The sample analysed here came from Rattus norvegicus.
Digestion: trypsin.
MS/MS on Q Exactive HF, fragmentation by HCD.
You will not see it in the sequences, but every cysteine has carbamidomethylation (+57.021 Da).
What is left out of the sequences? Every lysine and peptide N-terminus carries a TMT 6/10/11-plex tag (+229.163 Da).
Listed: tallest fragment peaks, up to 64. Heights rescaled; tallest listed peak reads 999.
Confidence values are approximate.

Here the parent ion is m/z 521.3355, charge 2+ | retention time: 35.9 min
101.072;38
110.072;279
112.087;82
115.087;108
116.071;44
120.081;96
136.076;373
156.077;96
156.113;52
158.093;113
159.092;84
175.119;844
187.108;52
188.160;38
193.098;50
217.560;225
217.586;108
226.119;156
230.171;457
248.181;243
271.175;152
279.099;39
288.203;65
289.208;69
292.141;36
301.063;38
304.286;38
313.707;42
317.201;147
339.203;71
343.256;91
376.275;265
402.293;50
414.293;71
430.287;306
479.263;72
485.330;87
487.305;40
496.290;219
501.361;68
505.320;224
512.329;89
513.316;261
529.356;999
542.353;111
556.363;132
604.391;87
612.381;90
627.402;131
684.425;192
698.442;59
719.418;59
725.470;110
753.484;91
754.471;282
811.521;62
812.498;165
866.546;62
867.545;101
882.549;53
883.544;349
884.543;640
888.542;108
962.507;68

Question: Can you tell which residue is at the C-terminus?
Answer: Arginine, written R.

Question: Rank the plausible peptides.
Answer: SLVPQLR
Estimated confidence: 0.90

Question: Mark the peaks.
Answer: 175.119 y1 | 288.203 y2 | 513.316 y4 | 612.381 y5 | 725.470 y6 | 317.201 b1 | 430.287 b2 | 529.356 b3 | 754.471 b5 | 867.545 b6 | 158.093 y1-NH3 | 271.175 y2-NH3 | 496.290 y4-NH3 | 289.208 a1 | 402.293 a2 | 501.361 a3 | 512.329 prec-H2O++ | 339.203 int(PQL) | 101.072 imm Q | 112.087 imm R-NH3 | 230.171 cleaved tag

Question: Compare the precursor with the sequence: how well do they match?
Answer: The error is +1.8 ppm, given a calculated m/z of 521.3345.

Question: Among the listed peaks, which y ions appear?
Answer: y1, y2, y4, y5 and y6.